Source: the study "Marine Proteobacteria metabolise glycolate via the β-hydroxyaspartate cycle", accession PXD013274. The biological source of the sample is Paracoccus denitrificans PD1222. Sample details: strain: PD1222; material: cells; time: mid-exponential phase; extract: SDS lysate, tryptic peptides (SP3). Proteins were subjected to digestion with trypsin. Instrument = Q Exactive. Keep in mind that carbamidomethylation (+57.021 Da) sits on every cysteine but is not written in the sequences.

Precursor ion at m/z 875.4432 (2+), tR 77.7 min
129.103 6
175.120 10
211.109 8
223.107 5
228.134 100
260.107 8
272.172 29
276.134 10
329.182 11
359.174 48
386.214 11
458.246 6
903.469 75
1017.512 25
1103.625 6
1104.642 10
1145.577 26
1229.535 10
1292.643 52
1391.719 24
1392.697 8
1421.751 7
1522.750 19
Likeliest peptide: VQMVFQNPYGSLNPR
Estimated confidence: 0.99
Modified residues: none
Error: +2.9 ppm
Matched intensity: 88%
Bond coverage: 9 of 14
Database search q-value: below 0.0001
Taxon: Paracoccus denitrificans
Residues the ladder does not order: V1-Q2, P8-L12
Matched peaks: 175.120 is y1; 211.109 is b2-NH3; 228.134 is b2; 260.107 is int. QM; 272.172 is y2; 276.134 is int. FQ; 359.174 is b3; 386.214 is y3; 458.246 is b4; 903.469 is y8; 1017.512 is y9; 1145.577 is y10; 1292.643 is y11; 1391.719 is y12; 1522.750 is y13